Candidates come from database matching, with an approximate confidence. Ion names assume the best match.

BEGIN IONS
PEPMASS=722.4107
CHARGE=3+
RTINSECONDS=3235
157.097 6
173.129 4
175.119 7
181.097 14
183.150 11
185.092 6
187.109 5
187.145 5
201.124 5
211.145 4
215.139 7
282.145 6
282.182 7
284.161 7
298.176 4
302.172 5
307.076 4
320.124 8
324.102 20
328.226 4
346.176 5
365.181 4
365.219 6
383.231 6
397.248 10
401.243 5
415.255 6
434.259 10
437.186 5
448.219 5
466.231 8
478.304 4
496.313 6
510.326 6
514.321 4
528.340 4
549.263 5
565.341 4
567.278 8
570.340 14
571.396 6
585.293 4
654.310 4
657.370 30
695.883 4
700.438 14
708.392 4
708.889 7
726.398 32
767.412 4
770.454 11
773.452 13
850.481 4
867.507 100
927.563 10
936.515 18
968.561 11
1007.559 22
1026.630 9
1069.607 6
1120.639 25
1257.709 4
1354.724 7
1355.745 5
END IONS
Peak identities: 175.119: y(1); 570.340: y(5); 657.370: y(6); 770.454: y(7); 867.507: y(8); 434.259: y(8)++; 968.561: y(9); 1069.607: y(10); 1354.724: y(13); 726.398: y(14)++; 187.109: b(2); 401.243: b(4); 514.321: b(5); 850.481: y(8)-NH3; 282.182: b(3)-H2O; 383.231: b(4)-H2O; 496.313: b(5)-H2O; 157.097: internal SP-CO; 173.129: internal SI-CO; 183.150: internal PI-CO; 185.092: internal SP; 187.145: internal IT-CO; 201.124: internal SI; 211.145: internal PI; 215.139: internal IT; 282.145: internal SPP; 284.161: internal SIT-H2O; 298.176: internal LSP; 302.172: internal SIT; 328.226: internal ITL; 415.255: internal SITL; 585.293: internal PPSTTT
Top candidate: VSITLLSPPSTTTPISPQVAR
Confidence: confident
Mods: none | Calculated mass: 2164.2103 Da | Bonds covered: 12 of 20 | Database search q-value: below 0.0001 | Source protein: Uncharacterized protein (FUG_LOCUS355961, A0A2H3FKQ9) | Residues whose order the peaks leave open: V1-S2, I3-T4, L6-S7, P9-T11, P17-A20

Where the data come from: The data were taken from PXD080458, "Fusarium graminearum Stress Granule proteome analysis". In terms of species, the sample is from Fusarium graminearum. Recorded for this sample: extract: stress granule-enriched fraction. Protein digestion was performed with trypsin. The mass spectrometer used for acquisition was Q Exactive.